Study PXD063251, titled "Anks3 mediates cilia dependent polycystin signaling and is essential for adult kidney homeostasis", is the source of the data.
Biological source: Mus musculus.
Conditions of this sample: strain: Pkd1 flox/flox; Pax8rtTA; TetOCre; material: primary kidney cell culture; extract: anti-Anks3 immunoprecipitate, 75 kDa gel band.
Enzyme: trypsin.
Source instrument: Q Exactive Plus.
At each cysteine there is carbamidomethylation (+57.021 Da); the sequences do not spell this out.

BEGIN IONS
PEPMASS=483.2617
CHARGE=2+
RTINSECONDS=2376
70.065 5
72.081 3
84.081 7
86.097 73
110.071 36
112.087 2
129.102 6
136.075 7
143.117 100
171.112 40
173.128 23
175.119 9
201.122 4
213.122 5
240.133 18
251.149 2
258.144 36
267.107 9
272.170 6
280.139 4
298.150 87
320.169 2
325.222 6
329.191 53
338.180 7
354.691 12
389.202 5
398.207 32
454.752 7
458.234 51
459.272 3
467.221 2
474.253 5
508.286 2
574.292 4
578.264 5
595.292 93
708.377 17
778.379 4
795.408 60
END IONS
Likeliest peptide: GLSIHEGPR
Match probability: 0.99
Calculated mass: 964.5090 Da; Precursor error: -0.2 ppm; Matched intensity: 95%; Backbone bonds with an ion: 8 of 8; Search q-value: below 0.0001; Source protein: Ankyrin repeat and SAM domain-containing protein 3 (Anks3, Q9CZK6); Organism: Mus musculus
Annotated peaks:
mz,ion
70.065,P immonium
86.097,L/I immonium
110.071,H immonium
112.087,R-NH3 immonium
143.117,a_2
171.112,b_2
173.128,LS-CO internal
175.119,y_1
201.122,LS internal
240.133,b_3-H2O
251.149,IH internal
258.144,b_3
267.107,HE internal
272.170,y_2
298.150,y_5^2+
320.169,SIH-H2O internal
329.191,y_3
338.180,SIH internal
354.691,y_6^2+
389.202,y_7-H2O^2+
398.207,y_7^2+
454.752,y_8^2+
458.234,y_4
467.221,SIHE internal
474.253,parent-H2O^2+
508.286,b_5
578.264,y_5-NH3
595.292,y_5
708.377,y_6
778.379,y_7-NH3
795.408,y_7